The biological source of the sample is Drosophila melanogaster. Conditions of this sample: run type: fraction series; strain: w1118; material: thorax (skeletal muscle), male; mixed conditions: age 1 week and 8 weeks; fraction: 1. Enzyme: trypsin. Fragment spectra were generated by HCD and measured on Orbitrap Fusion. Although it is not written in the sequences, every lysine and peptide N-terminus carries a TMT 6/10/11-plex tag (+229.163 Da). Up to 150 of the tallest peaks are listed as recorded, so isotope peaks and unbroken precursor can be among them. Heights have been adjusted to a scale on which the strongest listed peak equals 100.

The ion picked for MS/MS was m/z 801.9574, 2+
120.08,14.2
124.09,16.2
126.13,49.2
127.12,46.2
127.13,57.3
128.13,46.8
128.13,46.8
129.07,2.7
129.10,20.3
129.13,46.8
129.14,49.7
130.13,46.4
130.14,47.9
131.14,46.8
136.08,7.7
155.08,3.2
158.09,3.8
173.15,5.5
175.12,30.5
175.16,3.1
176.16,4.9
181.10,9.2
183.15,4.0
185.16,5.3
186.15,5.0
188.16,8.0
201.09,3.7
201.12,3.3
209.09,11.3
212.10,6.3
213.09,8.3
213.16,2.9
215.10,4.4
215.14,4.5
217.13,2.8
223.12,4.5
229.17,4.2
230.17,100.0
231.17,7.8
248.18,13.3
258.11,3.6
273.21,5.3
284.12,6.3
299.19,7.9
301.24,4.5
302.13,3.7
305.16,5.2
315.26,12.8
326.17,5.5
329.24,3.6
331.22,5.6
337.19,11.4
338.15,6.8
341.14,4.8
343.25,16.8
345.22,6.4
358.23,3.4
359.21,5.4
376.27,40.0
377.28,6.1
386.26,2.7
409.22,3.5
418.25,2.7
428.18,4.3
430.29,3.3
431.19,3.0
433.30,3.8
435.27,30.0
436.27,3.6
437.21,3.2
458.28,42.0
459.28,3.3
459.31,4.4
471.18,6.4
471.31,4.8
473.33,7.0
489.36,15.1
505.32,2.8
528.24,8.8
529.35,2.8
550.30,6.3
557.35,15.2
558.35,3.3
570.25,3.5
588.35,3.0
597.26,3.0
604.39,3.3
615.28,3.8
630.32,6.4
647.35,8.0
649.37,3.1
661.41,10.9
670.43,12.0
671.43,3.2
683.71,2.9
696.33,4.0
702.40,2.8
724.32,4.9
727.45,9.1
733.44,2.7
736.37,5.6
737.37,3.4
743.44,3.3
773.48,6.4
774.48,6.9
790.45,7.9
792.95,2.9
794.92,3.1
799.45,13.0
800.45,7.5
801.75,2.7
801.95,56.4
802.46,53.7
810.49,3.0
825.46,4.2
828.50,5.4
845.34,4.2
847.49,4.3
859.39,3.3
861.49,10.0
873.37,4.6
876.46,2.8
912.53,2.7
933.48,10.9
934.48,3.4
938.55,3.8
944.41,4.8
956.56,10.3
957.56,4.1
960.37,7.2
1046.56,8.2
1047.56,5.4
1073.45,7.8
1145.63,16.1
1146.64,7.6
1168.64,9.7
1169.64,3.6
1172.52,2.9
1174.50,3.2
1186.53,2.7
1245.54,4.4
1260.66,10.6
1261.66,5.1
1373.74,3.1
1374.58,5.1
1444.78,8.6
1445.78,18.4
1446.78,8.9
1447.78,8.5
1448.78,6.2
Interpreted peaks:
175.12: y1
435.27: y3
550.30: y4
647.35: y5
876.46: y7
933.48: y8
1046.56: y9
1145.63: y10
1260.66: y11
343.25: b1
458.28: b2
557.35: b3
670.43: b4
727.45: b5
828.50: b6
956.56: b7
1168.64: b9
158.09: y1-NH3
305.16: y2-NH3
418.25: y3-NH3
630.32: y5-NH3
810.49: b6-H2O
938.55: b7-H2O
315.26: a1
430.29: a2
529.35: a3
792.95: parent-H2O++
801.95: parent++
326.17: internal-PDL
341.14: internal-QPD
120.08: Imm-F
230.17: tag ion
126.13: reporter
127.12: reporter
127.13: reporter
128.13: reporter
128.13: reporter
129.13: reporter
129.14: reporter
130.13: reporter
130.14: reporter
131.14: reporter
231.17: tag ion iso1
436.27: y3 iso1
459.28: b2 iso1
558.35: b3 iso1
671.43: b4 iso1
802.46: parent++ iso1
934.48: y8 iso1
957.56: b7 iso1
1047.56: y9 iso1
1146.64: y10 iso1
1169.64: b9 iso1
1261.66: y11 iso1
Best hit: LDVLGTQPDLFR
ID confidence: 0.99
Modifications: only the fixed ones | Formula: C70[13C]4H120N17[15N]O21 | Monoisotopic mass: 1601.8980 Da | Share of listed intensity explained: 64% | Cleavages seen: 10 of 11 | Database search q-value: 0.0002 | Organism: Drosophila melanogaster | Observed mass: 1601.900 Da